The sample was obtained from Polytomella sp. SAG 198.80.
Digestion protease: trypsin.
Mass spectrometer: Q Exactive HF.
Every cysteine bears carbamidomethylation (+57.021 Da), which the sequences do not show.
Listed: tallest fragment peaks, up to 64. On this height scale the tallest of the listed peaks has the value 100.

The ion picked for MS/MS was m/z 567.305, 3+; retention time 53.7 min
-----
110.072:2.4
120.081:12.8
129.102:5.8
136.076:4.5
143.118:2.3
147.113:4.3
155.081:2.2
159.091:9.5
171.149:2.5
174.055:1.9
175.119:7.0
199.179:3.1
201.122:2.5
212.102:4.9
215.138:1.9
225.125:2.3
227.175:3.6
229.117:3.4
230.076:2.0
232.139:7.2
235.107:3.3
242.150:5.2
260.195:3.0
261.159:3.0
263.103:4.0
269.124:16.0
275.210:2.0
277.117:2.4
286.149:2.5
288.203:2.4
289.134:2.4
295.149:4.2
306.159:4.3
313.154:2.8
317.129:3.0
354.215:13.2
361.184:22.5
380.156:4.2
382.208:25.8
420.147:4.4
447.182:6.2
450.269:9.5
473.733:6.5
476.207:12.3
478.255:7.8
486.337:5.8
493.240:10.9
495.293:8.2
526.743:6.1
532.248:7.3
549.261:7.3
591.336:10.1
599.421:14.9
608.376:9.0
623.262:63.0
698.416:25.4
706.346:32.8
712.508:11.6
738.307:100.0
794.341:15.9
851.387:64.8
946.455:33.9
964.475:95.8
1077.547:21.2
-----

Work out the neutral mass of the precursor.
A neutral mass of 1698.893 Da follows from (m/z − 1.00728) × 3.

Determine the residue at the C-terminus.
Arginine (R).

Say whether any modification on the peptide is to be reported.
No, none to report.

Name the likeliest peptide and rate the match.
- LQPGNILLLDFDEGR, probability 0.99

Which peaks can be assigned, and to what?
- F immonium, 120.08
- int(PG), 155.08
- y1, 175.12
- int(IL-CO), 199.18
- int(LD-CO), 201.12
- b2-NH3, 225.13
- int(IL), 227.18
- int(LD), 229.12
- y2, 232.14
- int(DF-CO), 235.11
- b2, 242.15
- int(DF), 263.10
- int(PGN), 269.12
- y3, 361.18
- int(PGNI), 382.21
- y8-H2O++, 473.73
- y4, 476.21
- b5-NH3, 493.24
- int(PGNIL), 495.29
- int(PGNILL), 608.38
- y6, 738.31
- y7, 851.39
- y8-H2O, 946.46
- y8, 964.48
- y9, 1077.55

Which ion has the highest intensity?
m/z 738.307 is due to y6, that is, the last 6 residues (DFDEGR), charge 1+.

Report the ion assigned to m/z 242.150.
mz=242.150; ion=b2; description=the first 2 residues (LQ), charge 1+